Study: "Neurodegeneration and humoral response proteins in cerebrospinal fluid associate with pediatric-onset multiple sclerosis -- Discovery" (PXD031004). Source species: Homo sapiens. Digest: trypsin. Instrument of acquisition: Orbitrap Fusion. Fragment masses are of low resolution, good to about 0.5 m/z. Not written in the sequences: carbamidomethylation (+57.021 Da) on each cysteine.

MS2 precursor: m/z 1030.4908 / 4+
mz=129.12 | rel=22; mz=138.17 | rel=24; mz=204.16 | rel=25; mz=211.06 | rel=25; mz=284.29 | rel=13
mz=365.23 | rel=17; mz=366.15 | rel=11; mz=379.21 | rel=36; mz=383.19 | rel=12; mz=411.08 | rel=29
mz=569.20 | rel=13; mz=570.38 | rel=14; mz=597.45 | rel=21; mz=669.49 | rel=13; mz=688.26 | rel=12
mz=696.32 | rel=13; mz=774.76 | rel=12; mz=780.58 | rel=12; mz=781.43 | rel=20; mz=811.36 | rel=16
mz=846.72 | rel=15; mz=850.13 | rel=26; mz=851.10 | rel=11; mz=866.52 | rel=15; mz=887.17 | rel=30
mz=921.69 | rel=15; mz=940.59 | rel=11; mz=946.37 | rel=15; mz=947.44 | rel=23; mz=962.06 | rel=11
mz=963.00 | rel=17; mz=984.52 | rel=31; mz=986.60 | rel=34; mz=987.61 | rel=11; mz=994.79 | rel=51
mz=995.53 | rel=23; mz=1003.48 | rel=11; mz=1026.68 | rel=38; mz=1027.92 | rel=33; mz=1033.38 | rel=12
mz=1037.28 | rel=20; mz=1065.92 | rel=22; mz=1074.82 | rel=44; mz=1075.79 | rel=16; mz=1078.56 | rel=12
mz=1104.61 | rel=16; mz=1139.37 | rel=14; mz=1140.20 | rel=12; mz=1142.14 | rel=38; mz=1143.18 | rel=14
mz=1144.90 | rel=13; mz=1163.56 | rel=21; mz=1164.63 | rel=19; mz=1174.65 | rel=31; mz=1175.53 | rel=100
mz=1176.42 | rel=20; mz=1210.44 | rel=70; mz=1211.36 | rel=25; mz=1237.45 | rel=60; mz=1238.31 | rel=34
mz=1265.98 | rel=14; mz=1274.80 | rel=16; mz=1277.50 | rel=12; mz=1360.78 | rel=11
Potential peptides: {"GESHWVDDDCEEIKAAECPAGFVRPPLIIFSVDGFR": "fairly confident"}
Modifications: only the fixed ones; Elemental formula: C183H272N48O57S2; Precursor mass error: +0.9 ppm; Share of listed intensity explained: 28%; Bond coverage: 12 of 35; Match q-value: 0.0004; Taxon: Homo sapiens; Neutral mass: 4117.934 Da
Ions assigned: 379.21: y3, 940.59: y8, 1360.78: y12, 994.79: y18^2, 1074.82: y19^2, 1139.37: y20^2, 1174.65: y21^2, 1210.44: y22^2, 850.13: y23^3, 411.08: b4, 696.32: b6, 811.36: b7, 986.60: b17^2, 383.19: a4, 569.20: a5